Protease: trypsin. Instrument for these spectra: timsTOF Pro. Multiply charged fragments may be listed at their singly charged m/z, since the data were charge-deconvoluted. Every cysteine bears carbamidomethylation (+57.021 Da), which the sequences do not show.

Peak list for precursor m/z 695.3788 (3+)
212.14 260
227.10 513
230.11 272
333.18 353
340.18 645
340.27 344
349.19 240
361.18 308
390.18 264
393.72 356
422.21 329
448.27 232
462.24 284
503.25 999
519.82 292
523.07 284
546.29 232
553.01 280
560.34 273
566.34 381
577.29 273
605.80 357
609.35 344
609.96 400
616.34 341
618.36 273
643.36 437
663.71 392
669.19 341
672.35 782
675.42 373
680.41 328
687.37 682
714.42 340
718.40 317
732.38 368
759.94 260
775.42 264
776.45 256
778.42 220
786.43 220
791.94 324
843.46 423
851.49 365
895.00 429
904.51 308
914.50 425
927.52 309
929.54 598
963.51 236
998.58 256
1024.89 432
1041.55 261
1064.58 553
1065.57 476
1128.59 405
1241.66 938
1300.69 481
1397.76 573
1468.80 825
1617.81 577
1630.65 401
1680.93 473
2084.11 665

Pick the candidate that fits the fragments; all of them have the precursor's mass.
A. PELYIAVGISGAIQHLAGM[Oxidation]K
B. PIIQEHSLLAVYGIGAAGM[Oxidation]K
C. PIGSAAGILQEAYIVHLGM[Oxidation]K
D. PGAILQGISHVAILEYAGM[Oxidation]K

Answer A: PELYIAVGISGAIQHLAGM[Oxidation]K. Ion types: b and y; matched: 15 for A, 2 for B, 0 for C and 1 for D.

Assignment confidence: 0.99
Peak assignments: 422.21 -> y4, 672.35 -> y6 +HL, 1041.55 -> y10, 1128.59 -> y11 +S, 1241.66 -> y12 +I, 1397.76 -> y14 +VG, 1468.80 -> y15 +A, 227.10 -> b2 +PE, 340.18 -> b3 +L, 503.25 -> b4 +Y, 616.34 -> b5 +I, 687.37 -> b6 +A, 786.43 -> b7 +V, 843.46 -> b8 +G, 775.42 -> b15 2+, 1064.58 -> y11-CH4SO, 1680.93 -> y17-CH4SO, 2084.11 -> precursor